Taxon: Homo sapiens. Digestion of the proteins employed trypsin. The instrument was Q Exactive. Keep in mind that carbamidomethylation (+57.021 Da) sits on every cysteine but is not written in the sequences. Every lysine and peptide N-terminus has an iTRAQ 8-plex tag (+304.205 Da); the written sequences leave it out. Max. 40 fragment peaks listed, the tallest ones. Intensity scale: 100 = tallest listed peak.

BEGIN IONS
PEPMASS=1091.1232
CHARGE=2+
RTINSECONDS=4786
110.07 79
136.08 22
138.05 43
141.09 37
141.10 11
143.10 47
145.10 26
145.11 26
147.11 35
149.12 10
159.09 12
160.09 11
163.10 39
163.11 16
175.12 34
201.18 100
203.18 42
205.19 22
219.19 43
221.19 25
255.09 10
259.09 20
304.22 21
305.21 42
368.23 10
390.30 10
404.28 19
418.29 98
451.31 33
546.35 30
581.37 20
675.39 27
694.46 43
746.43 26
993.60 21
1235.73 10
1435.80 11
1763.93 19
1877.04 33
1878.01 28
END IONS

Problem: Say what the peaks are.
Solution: 175.12 y1; 581.37 y5; 993.60 y9; 1235.73 y11; 1435.80 y13; 1763.93 y16; 418.29 b1; 546.35 b2; 675.39 b3; 746.43 b4; 368.23 y3-NH3; 390.30 a1; 305.21 whole tag

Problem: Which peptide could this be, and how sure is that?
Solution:
1. LQEAAELEAVELPVPIR, 99%

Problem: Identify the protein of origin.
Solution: Band 3 anion transport protein (SLC4A1, P02730), residues 247 to 263.

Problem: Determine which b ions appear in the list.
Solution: b1, b2, b3 and b4.

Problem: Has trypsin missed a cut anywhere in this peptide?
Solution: Missed cleavages: none.